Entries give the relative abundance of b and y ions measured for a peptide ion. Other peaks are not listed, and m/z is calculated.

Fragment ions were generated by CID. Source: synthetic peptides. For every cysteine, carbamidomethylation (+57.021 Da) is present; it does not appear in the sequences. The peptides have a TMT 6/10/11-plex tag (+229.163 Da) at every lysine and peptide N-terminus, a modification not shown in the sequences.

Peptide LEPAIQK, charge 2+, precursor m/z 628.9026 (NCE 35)
343.254	19	b1
376.276	15	y1
393.258	2	y5^2
472.297	75	b2
504.334	12	y2
569.350	3	b3
617.418	7	y3
640.387	5	b4
688.456	3	y4
753.471	10	b5
785.508	100	y5
881.529	10	b6
914.551	20	y6

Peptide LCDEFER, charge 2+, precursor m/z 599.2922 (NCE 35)
175.119	7	y1
304.162	1	y2
343.254	9	b1
451.230	25	y3
503.285	8	b2
580.273	83	y4
618.312	100	b3
695.299	4	y5
747.354	45	b4
855.330	15	y6
894.423	22	b5
1023.465	36	b6

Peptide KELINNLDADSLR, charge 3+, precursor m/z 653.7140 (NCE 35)
294.218	3	b1^2
358.739	36	b2^2
375.235	38	y3
415.281	28	b3^2
471.823	15	b4^2
490.262	2	y4
509.252	7	y9^2
528.845	22	b5^2
561.299	47	y5
565.794	32	y10^2
585.866	41	b6^2
587.428	10	b1
622.336	37	y11^2
642.408	19	b7^2
676.326	13	y6
699.922	100	b8^2
716.471	3	b2
735.440	9	b9^2
789.410	6	y7
792.953	91	b10^2
829.555	4	b3
836.470	12	b11^2
893.012	9	b12^2
903.453	38	y8
942.639	5	b4
1017.496	12	y9
1056.682	2	b5
1130.580	5	y10
1243.664	5	y11
1372.707	1	y12

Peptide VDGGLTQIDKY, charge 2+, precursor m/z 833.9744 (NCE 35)
329.239	9	b1
444.266	53	b2
501.287	4	b3
539.339	100	y2
558.308	7	b4
583.835	1	y8^2
654.366	13	y3
671.393	14	b5
743.438	55	b10^2
767.450	8	y4
772.440	5	b6
895.509	8	y5
900.499	11	b7
996.556	15	y6
1013.583	9	b8
1109.640	5	y7
1128.610	87	b9
1166.662	4	y8
1223.683	62	y9
1338.710	17	y10

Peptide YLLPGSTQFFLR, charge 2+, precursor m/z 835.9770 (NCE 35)
393.234	25	b1
478.253	8	y8^2
506.318	47	b2
526.780	1	y9^2
582.340	1	y4
619.402	56	b3
710.398	1	y5
773.476	2	b5
811.446	2	y6
860.508	2	b6
898.478	1	y7
955.500	5	y8
961.556	1	b7
1052.552	100	y9
1089.614	3	b8
1165.636	20	y10
1236.683	3	b9
1278.720	15	y11
1383.751	2	b10
1496.835	2	b11